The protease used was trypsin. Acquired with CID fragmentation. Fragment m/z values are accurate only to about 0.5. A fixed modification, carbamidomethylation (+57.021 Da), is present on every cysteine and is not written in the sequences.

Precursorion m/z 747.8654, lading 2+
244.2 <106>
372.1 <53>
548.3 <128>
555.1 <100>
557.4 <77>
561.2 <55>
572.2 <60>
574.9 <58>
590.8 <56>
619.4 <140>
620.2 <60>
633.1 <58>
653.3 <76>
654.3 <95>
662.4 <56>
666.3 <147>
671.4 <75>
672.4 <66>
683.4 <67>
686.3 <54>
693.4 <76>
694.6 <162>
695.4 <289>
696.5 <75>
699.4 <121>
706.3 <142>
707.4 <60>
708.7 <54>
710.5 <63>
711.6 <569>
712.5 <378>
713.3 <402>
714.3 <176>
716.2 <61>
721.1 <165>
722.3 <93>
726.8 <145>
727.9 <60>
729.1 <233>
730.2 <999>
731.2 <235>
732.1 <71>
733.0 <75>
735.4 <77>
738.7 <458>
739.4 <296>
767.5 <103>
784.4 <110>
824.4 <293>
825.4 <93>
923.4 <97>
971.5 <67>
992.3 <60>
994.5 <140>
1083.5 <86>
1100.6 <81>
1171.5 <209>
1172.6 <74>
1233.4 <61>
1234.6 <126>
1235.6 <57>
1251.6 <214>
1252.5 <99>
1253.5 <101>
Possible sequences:
  YCAENQTASLIPK | near certain, 99%
Precursor error: -1.5 ppm | Share of listed intensity explained: 20% | Precursor neutral mass: 1493.716 Da | Order not fixed by the main ion series: N5-A8, S9-I11, P12-K13
Interpreted peaks:
  244.2 y2+
  557.4 y5+
  666.3 y12++
  738.7 precursor-H2O++
  971.5 y9+
  1083.5 y10-NH3+
  1100.6 y10+
  1171.5 y11+
  1172.6 y11+ 13C
  1233.4 b11-H2O+
  1234.6 b11-NH3+
  1235.6 b11-NH3+ 13C
  1251.6 b11+
  1252.5 b11+ 13C